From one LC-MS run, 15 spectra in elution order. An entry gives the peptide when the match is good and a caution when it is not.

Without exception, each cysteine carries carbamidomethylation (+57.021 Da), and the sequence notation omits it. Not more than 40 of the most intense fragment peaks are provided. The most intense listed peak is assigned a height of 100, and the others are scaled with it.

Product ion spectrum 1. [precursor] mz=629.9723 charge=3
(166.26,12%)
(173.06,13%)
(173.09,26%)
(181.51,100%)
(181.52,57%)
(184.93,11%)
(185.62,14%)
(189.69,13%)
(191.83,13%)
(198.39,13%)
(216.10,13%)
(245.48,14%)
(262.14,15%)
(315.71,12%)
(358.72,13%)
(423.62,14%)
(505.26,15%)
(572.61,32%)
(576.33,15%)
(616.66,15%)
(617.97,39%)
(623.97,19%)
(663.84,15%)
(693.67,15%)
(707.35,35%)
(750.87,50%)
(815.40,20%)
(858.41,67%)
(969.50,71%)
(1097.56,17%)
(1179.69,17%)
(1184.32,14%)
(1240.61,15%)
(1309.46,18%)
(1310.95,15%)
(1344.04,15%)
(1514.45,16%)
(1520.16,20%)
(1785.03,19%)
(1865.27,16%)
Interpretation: ATSGASSSAAQPVSHSSVEK
Match probability: 90%
Monoisotopic mass: 1886.8970 Da
Order not shown by the fragments: A1-T2, S3-A5, S8-A10, P12-K20
Peak assignments:
b2: 173.09
SGA internal: 216.10
y18+++: 572.61
precursor-H2O+++: 623.97
y13++: 663.84
y14++: 707.35
y15++: 750.87
y18++: 858.41
y9: 969.50
y10: 1097.56

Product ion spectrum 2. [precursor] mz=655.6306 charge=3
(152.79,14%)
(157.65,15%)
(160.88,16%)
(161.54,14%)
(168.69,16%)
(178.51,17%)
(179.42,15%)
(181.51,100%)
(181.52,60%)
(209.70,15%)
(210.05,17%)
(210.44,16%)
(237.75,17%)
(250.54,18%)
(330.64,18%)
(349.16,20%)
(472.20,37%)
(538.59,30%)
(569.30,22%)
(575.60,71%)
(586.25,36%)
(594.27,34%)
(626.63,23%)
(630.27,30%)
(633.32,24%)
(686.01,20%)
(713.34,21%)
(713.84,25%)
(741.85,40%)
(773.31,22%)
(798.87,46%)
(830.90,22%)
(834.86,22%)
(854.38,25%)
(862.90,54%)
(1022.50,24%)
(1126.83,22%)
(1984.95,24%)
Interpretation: [Acetyl]-AHAHHTMDVESLSSSEGK
Match probability: 60%
Next best: something unlisted, 40%
Peak assignments:
b6++: 349.16
b8++: 472.20
b10++: 586.25
y6: 594.27
y10: 1022.50

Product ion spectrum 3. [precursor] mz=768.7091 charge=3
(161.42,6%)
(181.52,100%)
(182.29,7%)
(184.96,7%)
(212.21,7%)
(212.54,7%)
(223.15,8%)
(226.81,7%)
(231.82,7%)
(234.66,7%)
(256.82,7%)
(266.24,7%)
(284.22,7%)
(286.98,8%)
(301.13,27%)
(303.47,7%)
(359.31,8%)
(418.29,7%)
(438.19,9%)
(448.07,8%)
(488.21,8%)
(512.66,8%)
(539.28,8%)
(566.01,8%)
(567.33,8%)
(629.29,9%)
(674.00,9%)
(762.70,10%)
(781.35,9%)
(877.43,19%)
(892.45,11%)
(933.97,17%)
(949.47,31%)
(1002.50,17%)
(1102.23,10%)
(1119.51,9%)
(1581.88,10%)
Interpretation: YHHLAEPAAEHVGPGTYAVER
Match probability: 90%
Monoisotopic mass: 2303.1083 Da
Order not shown by the fragments: Y1-H2, A5-E10, H11-V12, P14-R21
Peak assignments:
b2: 301.13
b3: 438.19
precursor-H2O+++: 762.70
y17++: 877.43
y8: 892.45
y18++: 933.97
y9: 949.47
y19++: 1002.50
b10: 1119.51

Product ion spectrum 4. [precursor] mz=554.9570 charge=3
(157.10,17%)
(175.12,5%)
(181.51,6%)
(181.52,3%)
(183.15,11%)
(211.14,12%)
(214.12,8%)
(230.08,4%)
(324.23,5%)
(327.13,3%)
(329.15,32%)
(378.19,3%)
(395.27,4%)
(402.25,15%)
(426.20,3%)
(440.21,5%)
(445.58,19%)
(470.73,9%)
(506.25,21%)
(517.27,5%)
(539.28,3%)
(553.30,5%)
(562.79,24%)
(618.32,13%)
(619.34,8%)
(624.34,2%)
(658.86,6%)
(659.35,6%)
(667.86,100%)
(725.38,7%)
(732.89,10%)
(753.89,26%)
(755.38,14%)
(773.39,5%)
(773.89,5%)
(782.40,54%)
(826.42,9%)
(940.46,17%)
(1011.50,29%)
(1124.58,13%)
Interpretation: VGGDPLLANAHTDGAVR
Match probability: 99%
Monoisotopic mass: 1661.8485 Da
Order not shown by the fragments: G14-V16
Peak assignments:
b2: 157.10
y1: 175.12
PL-CO internal: 183.15
PL internal: 211.14
b3: 214.12
GGD internal: 230.08
PLL internal: 324.23
GGDP internal: 327.13
b4: 329.15
y7++: 378.19
PLLA internal: 395.27
y4: 402.25
b5: 426.20
y9++: 470.73
y10++: 506.25
y5: 517.27
b6: 539.28
y11++: 562.79
y6: 618.32
y12++: 619.34
y13-H2O++: 658.86
y13-NH3++: 659.35
y13++: 667.86
y14++: 725.38
y15++: 753.89
y7: 755.38
y16-H2O++: 773.39
y16-NH3++: 773.89
y16++: 782.40
y8: 826.42
y9: 940.46
y10: 1011.50
y11: 1124.58

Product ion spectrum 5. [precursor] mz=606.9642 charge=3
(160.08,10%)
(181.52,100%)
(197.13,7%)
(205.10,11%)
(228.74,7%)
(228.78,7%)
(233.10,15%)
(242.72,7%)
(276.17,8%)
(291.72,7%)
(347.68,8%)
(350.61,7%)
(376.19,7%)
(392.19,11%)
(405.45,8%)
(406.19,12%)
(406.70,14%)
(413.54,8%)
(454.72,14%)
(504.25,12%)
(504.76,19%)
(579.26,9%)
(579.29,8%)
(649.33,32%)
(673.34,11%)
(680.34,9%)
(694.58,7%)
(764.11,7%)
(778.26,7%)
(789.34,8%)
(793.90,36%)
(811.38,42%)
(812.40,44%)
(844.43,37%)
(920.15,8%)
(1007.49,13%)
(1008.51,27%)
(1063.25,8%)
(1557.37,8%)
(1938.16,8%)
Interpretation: MTLEGHAAPVYGVCVSK
Match probability: 90%
Monoisotopic mass: 1817.8804 Da
Order not shown by the fragments: L3-A8, G12-K17
Peak assignments:
PV internal: 197.13
a2: 205.10
b2: 233.10
b8++: 406.19
y7++: 406.70
b9++: 454.72
b10++: 504.25
y9++: 504.76
y6: 649.33
y15++: 793.90
b8: 811.38
y7: 812.40
y16++: 844.43
b10: 1007.49
y9: 1008.51

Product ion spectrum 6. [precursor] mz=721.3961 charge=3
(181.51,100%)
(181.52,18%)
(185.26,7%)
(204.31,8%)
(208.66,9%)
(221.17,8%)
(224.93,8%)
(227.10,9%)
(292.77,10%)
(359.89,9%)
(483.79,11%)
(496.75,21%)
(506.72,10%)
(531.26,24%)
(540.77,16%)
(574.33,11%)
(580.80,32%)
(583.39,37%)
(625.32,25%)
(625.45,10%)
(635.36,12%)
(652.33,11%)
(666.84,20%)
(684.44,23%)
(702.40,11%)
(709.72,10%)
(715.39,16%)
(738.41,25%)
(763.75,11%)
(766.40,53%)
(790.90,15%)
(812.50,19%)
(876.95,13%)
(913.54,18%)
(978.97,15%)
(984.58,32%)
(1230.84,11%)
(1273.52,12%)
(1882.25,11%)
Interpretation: LRVEHMPESVATQTPIVVR
Match probability: 90%
Monoisotopic mass: 2161.1678 Da
Order not shown by the fragments: L1-H5, P7-E8, S9-V10, P15-R19
Peak assignments:
PE internal: 227.10
y9-H2O++: 483.79
b8++: 496.75
b9-H2O++: 531.26
b10-H2O++: 580.80
y5: 583.39
b11++: 625.32
b5: 635.36
b12-H2O++: 666.84
y6: 684.44
precursor-H2O+++: 715.39
a6: 738.41
b6: 766.40
y7: 812.50
y8: 913.54
y9: 984.58

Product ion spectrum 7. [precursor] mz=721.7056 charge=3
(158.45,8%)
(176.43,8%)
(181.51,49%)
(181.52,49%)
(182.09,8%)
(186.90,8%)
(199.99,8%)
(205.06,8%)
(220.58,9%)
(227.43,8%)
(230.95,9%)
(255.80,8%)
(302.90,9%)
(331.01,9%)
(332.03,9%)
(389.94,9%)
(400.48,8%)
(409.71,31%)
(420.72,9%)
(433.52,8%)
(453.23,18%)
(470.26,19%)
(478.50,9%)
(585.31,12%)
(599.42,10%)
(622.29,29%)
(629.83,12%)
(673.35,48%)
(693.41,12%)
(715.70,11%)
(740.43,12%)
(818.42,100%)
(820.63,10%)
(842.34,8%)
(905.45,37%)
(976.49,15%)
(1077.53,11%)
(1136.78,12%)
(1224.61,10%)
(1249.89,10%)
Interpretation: VKTNLHM[Oxidation]VFTASPVGENFR
Match probability: 90%
Monoisotopic mass: 2162.0943 Da
Order not shown by the fragments: V1-H6, P13-V14, G15-R19
Peak assignments:
y7++: 409.71
b7++: 420.72
y8++: 453.23
b8++: 470.26
b10-H2O++: 585.31
y5: 622.29
b11++: 629.83
b12++: 673.35
b6: 693.41
precursor-H2O+++: 715.70
y7: 818.42
y8: 905.45
y9: 976.49
y10: 1077.53
y11: 1224.61

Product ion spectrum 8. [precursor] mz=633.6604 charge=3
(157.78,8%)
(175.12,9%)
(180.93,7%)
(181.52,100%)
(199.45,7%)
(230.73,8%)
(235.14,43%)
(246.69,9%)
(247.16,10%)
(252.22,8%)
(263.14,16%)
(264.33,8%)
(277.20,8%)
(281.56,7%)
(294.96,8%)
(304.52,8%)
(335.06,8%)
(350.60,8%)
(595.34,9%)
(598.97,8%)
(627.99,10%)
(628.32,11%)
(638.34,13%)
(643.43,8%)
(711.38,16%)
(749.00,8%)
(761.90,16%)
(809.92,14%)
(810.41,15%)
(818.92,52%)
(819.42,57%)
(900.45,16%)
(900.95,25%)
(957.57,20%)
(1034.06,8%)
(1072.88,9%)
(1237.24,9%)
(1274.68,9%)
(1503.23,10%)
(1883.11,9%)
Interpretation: VYNTFDAMGLKEELLR
Match probability: 90%
Monoisotopic mass: 1897.9608 Da
Order not shown by the fragments: D6-M8, G9-L15
Peak assignments:
y1: 175.12
a2: 235.14
b2: 263.14
precursor-NH3+++: 627.99
y12++: 711.38
y13++: 761.90
y14-H2O++: 809.92
y14-NH3++: 810.41
y14++: 818.92
y14++ M+1: 819.42
y15++: 900.45
y15++ M+1: 900.95
y8: 957.57
y11: 1274.68

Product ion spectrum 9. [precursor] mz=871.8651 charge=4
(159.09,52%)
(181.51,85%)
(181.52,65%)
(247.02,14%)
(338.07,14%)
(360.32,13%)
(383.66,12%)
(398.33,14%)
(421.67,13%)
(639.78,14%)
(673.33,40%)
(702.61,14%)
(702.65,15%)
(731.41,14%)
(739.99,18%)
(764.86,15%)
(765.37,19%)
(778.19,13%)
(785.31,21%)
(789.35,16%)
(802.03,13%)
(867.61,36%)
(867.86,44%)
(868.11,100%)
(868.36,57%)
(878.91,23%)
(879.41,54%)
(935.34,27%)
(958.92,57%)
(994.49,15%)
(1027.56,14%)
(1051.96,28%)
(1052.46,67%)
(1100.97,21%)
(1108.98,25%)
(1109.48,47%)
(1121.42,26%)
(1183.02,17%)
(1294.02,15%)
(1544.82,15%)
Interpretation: DMEKNSDDWFNWCNNEAAERAPMPGEWGK
Match probability: 90%
Monoisotopic mass: 3483.4343 Da
Order not shown by the fragments: D1-D8, E16-M23, P24-K29
Peak assignments:
imm(W): 159.09
y6: 673.33
y14++: 764.86
y14++ M+1: 765.37
precursor-NH3++++: 867.61
precursor-NH3++++ M+1: 867.86
precursor-NH3++++ M+2: 868.11
precursor-NH3++++ M+3: 868.36
y16++: 878.91
b8: 935.34
y17++: 958.92
y18++: 1051.96
y18++ M+1: 1052.46
y19++: 1108.98
y19++ M+1: 1109.48
b9: 1121.42

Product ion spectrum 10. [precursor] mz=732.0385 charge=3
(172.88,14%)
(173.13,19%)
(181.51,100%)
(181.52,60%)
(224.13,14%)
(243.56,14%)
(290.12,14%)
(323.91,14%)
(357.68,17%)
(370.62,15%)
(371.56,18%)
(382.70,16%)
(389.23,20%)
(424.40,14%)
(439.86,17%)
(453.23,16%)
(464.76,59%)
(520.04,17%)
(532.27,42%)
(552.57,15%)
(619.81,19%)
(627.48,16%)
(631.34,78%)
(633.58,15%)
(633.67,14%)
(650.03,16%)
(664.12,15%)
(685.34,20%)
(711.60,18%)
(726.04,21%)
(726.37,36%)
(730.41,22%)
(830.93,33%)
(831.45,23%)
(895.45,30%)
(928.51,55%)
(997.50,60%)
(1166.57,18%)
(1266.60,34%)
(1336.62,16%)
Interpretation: VTGFEGLGKDDFPTVVLEDR
Match probability: 90%
Monoisotopic mass: 2193.0954 Da
Order not shown by the fragments: V1-T2, G3-F4, G6-F12, L17-R20
Peak assignments:
a2: 173.13
y8++: 464.76
y4: 532.27
y5: 631.34
precursor-H2O+++: 726.04
precursor-NH3+++: 726.37
y6: 730.41
y15++: 830.93
y7: 831.45
y16++: 895.45
y8: 928.51
y18++: 997.50
b12: 1266.60

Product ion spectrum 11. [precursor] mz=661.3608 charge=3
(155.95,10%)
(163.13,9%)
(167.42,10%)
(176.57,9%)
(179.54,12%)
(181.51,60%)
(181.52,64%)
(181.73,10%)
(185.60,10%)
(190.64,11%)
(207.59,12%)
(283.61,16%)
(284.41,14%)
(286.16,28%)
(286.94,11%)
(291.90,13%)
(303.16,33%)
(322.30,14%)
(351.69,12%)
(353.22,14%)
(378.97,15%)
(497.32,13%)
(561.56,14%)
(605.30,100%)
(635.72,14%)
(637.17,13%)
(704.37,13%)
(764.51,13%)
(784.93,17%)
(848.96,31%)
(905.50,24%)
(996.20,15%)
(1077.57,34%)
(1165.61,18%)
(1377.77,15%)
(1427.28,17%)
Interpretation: VWQVLAHAPYLVPFADR
Match probability: 90%
Monoisotopic mass: 1981.0574 Da
Order not shown by the fragments: V1-W2, V4-A8, P9-Y10, P13-R17
Peak assignments:
b2: 286.16
y5++: 303.16
y5: 605.30
y6: 704.37
y14++: 784.93
y15++: 848.96
b8: 905.50
y9: 1077.57
b10: 1165.61
b12: 1377.77

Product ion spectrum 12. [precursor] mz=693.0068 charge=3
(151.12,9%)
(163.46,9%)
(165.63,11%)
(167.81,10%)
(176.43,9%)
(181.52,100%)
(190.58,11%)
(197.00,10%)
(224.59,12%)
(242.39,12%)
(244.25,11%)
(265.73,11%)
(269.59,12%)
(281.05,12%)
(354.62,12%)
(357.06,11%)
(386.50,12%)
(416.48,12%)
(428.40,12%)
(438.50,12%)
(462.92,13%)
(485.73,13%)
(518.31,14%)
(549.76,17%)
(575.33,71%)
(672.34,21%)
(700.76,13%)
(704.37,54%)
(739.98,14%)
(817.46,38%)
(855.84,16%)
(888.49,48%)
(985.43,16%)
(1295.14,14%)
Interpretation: ECGILVEDCIALEGPVFR
Match probability: 90%
Monoisotopic mass: 2076.0020 Da
Order not shown by the fragments: E1-V6, E7-I10, P15-R18
Peak assignments:
y4: 518.31
y5: 575.33
b6: 672.34
y6: 704.37
y7: 817.46
y8: 888.49

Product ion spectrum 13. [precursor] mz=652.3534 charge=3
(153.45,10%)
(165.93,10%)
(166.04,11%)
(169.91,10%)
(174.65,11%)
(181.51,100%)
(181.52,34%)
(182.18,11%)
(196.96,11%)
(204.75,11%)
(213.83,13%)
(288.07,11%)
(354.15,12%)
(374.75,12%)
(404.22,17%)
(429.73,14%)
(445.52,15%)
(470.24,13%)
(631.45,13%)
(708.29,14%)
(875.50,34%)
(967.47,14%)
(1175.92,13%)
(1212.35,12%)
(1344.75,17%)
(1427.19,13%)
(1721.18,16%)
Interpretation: NPPAVINTCISCLAALLK
Match probability: 60%
Next best: something unlisted, 40%
Peak assignments:
y8: 875.50
b9: 967.47

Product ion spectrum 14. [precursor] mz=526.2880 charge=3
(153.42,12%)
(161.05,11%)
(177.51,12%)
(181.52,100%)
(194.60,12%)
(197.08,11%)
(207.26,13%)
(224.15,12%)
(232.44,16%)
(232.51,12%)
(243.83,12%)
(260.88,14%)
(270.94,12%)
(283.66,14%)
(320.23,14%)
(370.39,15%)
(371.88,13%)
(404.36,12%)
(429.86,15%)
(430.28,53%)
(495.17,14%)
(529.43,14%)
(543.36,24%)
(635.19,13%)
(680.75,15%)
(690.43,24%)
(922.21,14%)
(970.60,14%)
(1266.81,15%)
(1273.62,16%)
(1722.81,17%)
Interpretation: EALQGGIAM[Oxidation]FLALAR
Match probability: 60%
Next best: something unlisted, 40%
Peak assignments:
y4: 430.28
y5: 543.36
y6: 690.43

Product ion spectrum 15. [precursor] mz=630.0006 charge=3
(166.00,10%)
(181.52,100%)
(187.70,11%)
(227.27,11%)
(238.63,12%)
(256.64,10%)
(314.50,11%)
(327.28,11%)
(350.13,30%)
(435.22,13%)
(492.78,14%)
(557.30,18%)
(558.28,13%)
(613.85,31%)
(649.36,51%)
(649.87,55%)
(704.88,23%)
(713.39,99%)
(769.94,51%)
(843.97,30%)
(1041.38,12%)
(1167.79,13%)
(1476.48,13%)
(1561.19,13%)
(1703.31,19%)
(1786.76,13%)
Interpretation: SDFLQALESLLERPGGR
Match probability: 90%
Monoisotopic mass: 1886.9850 Da
Order not shown by the fragments: S1-F3, S9-R17
Peak assignments:
b3: 350.13
y9++: 492.78
y10++: 557.30
y11++: 613.85
y12++: 649.36
y12++ M+1: 649.87
y13-NH3++: 704.88
y13++: 713.39
y14++: 769.94

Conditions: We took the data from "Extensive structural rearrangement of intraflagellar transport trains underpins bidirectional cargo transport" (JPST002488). Biological source: Chlamydomonas reinhardtii. The study determines the structure of retrograde intraflagellar transport trains in Chlamydomonas cilia using cryo-electron tomography and in situ cross-linking mass spectrometry. Cilia from a temperature-sensitive dynein-2 mutant, shifted to the restrictive temperature to enrich retrograde trains, were cross-linked with DSSO during deciliation. Size-exclusion fractions of the digest were analysed by LC-MS in two independent preparations. Experimental condition: strain: CC-4422 (dhc1b-3, mt+); genotype: dhc1b-3 temperature-sensitive dynein-2 heavy chain mutant; material: cilia; treatment: 34 °C for 10 hours, in situ DSSO cross-linking; medium: Tris-acetate-phosphate (TAP); extract: DSSO cross-linked peptides, size exclusion chromatography fraction; fraction: SEC C4. enzyme=trypsin. Measured on Orbitrap Eclipse.